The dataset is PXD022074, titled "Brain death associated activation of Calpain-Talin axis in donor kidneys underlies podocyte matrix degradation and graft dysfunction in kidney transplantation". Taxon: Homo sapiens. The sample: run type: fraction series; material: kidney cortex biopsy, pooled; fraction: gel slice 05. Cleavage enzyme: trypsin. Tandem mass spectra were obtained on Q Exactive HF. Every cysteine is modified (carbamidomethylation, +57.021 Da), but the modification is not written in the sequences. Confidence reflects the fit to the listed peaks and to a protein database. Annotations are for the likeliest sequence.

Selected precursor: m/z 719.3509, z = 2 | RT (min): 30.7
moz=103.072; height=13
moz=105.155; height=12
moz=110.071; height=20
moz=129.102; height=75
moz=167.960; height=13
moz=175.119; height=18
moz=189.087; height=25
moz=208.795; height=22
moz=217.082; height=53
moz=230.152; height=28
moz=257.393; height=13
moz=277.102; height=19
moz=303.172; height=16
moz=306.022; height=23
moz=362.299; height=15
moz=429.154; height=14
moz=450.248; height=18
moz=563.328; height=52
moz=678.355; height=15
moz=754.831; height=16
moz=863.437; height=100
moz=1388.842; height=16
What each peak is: y(1) +R 175.119, y(2) +Q 303.172, y(3) +F 450.248, y(4) +I 563.328, y(5) +D 678.355, y(7) +GQ 863.437, b(2) +SE 217.082, b(4)-H2O 429.154, a(2) 189.087
Proposed sequence: SEETKGQDIFQR
How sure: near certain
Modified residues: none | Chemical formula: C60H96N18O23 | Monoisotopic mass: 1436.6896 Da | Bonds covered: 7 of 11 | Organism: Homo sapiens | Precursor neutral mass: 1436.687 Da